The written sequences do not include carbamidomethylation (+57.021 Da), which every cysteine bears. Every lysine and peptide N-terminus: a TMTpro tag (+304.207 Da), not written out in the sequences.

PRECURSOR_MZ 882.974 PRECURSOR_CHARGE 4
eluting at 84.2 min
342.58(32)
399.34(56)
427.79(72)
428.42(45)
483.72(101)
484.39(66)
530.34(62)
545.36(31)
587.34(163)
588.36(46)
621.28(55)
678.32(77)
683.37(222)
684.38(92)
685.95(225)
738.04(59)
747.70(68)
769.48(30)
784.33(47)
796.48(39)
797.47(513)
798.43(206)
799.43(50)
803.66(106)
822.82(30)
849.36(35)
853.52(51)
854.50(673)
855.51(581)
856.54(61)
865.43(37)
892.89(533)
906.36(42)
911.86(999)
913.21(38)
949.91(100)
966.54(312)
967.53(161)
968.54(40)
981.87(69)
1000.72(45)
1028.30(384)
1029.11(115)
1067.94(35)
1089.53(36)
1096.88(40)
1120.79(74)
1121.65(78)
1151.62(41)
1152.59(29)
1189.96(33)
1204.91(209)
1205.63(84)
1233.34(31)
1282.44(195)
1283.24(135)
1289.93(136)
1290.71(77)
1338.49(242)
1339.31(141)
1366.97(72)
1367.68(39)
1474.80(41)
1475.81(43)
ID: GPAGPIGPP[Oxidation]GPAGQP[Oxidation]GDKGEGGAP[Oxidation]GLP[Oxidation]GIAGPR
Confidence: 25%
Other candidates: GPAGPIGP[Oxidation]PGPAGQP[Oxidation]GDKGEGGAP[Oxidation]GLP[Oxidation]GIAGPR, 15%
Neutral mass: 3527.867 Da
What each peak is, assuming the first:
ion	m/z
y7	683.37
y8 +L	796.48
y9 +G	853.52
y10 +P[Oxidation]	966.54
y10^2+	483.72
y13 +GGA	1151.62
y19^2+	1028.30
y19^3+	685.95
y21^2+ +GQ	1120.79
y23^2+ +PA	1204.91
y23^3+	803.66
y24^2+ +G	1233.34
y25^2+ +P[Oxidation]	1289.93
y26^3+ +P	892.89
y27^3+ +G	911.86
b3 +GPA	530.34
b4 +G	587.34
b6 +PI	797.47
b7 +G	854.50
b10 +PP[Oxidation]G	1121.65
b14	1474.80
b23^2+	1282.44
a6	769.48
y26^2+ or b24^2+	1338.49
b4 iso1	588.36
b6 iso1	798.43
y10 iso1	967.53
y13 iso1	1152.59
b14 iso1	1475.81

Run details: The specimen is from Rattus norvegicus. Sample details: strain: Sprague Dawley; material: supraoptic nucleus (neuronal cell bodies); group: treatments mixed within TMT plex: control and 48 h water deprivation; fraction: 12. The peptides result from digestion with trypsin. The peptide ions were fragmented by CID; the mass spectrometer was Orbitrap Fusion Lumos. Low-resolution MS/MS; allow 0.5 m/z on fragment masses.